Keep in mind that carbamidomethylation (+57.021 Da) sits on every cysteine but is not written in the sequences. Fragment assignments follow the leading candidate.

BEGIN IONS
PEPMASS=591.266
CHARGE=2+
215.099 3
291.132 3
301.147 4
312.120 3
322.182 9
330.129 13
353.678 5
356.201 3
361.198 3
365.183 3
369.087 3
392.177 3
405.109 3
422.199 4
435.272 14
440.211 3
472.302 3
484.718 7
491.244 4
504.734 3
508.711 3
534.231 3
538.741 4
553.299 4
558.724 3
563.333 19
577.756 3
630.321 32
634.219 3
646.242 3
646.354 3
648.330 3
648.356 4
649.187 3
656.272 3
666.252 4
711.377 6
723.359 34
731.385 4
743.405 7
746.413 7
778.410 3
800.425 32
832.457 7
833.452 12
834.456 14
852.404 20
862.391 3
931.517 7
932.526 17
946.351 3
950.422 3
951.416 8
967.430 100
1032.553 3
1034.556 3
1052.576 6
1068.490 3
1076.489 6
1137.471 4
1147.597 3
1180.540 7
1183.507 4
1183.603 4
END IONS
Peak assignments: y3 435.272, y4 563.333, y5 723.359, y6 852.404, y7 967.430, b3 330.129, b3-H2O 312.120, DEC internal 405.109
Best candidate: DVDECQLFR
ID confidence: confident, 99%
PTMs: only the fixed ones
Elemental formula: C49H76N14O18S
Theoretical neutral mass: 1180.5183 Da
Bonds covered: 5 of 8
Precursor neutral mass: 1180.517 Da
Residues the ladder does not order: D1-V2, L7-R9

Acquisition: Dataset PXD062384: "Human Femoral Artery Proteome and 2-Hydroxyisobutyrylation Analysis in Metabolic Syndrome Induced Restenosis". Source organism: Homo sapiens. Digested with trypsin. Measured on timsTOF Pro. Fragments with a clear isotope pattern were recalculated as singly charged ions.